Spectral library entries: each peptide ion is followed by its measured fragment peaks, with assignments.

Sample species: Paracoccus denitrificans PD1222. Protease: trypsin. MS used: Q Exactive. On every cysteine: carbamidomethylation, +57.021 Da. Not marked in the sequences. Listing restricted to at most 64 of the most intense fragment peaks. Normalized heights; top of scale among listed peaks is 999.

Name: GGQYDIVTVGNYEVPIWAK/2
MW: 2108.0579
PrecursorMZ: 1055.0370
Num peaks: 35
169.10 32
183.15 43 PI-CO internal
186.09 45 GQ internal
201.12 43 y2-NH3
211.14 35 PI internal
215.11 29 a3
218.15 60 y2
243.11 194 b3
378.18 34 a4
392.18 30 YDI internal
397.22 113 PIW internal
404.23 279 y3
406.17 31 b4
407.16 38 QYD internal
425.22 36
458.17 41
468.26 54 PIWA internal
503.19 60 b5-H2O
504.18 61 b5-NH3
521.20 162 b5
571.25 34
575.25 35
614.37 999 y5
620.27 40
634.29 152 b6
703.31 40
713.44 102 y6
733.35 44 b7
816.38 55 b8-H2O
915.46 43 b9-H2O
1005.55 44 y8
1176.61 427 y10
1275.67 122 y11
1376.71 255 y12
1475.78 175 y13
Confidence in the match: 99%

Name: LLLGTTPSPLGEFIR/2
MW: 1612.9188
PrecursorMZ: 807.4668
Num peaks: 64
142.12 18
157.10 25 PS-CO internal
159.08 19 GT internal
171.11 32 LG internal
175.12 62 y1
185.09 85 PS internal
199.18 370 a2
214.12 16
215.14 28
224.10 22
227.18 480 b2
239.18 19
242.11 44
254.15 81 LGT-H2O internal
255.21 19
272.16 51 LGT internal
283.20 25
284.20 61 LLG internal
288.20 16 y2
295.24 16
298.18 16 SPL internal
310.21 35
327.20 29
328.22 32
329.18 16
337.19 58
340.26 39 b3
355.20 116 SPLG internal
367.23 64
373.21 34 LGTT internal
385.25 37 LLGT internal
397.28 27 b4
416.24 45 y7^2+
435.27 48 y3
450.27 37
468.28 81
470.33 17 a5
480.32 33 b5-H2O
486.29 35
498.33 17 b5
508.28 66 y9^2+
536.35 19
549.80 27 y10-H2O^2+
553.37 20
554.36 17
558.81 30 y10^2+
563.36 38
581.37 57 b6-H2O
591.32 28
621.34 42 y5
676.37 28
685.38 29 y13-H2O^2+
789.46 15
831.47 143 y7
918.50 65 y8
997.55 16 y9-H2O
998.53 21 y9-NH3
1015.56 999 y9
1072.58 27
1116.61 198 y10
1217.65 99 y11
1256.67 33 y12-H2O
1274.67 270 y12
1387.76 113 y13
Confidence in the match: 99%